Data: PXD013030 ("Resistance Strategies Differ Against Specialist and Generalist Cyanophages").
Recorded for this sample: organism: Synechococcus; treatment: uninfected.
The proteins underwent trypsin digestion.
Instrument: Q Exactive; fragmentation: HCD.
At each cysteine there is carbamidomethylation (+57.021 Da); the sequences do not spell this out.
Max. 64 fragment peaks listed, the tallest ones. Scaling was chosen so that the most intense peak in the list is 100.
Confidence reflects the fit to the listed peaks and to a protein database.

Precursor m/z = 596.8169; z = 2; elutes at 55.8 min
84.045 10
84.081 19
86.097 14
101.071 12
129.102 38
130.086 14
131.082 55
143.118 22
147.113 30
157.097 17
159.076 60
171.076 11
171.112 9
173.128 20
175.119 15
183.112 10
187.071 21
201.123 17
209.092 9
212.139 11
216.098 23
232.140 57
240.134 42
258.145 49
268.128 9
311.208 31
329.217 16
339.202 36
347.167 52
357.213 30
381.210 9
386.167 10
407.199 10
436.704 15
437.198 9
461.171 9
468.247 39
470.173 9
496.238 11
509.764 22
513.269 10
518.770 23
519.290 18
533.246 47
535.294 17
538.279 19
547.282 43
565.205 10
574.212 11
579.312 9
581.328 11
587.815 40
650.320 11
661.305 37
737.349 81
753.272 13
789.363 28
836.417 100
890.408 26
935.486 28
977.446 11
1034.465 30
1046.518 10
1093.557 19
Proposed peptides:
1) VGTVVSDKMEK (0.99)
Modifications: none
Matched intensity: 60%
Residues whose order the peaks leave open: M9-E10
Annotated peaks: y1 147.113, y3 407.199, y4 535.294, y5 650.320, y6 737.349, y7 836.417, y8 935.486, y8++ 468.247, y9++ 518.770, y10 1093.557, y10++ 547.282, b2 157.097, b3 258.145, b4 357.213, b10 1046.518, y1-NH3 130.086, y9-H2O++ 509.764, y10-H2O++ 538.279, b3-H2O 240.134, b4-H2O 339.202, a2 129.102, a4 329.217, p-H2O++ 587.815, int. GT-CO 131.082, int. GT 159.076, int. TV-CO 173.128, int. TV-H2O 183.112, int. TV 201.123, immonium E-H2O 84.045, immonium K-NH3 84.081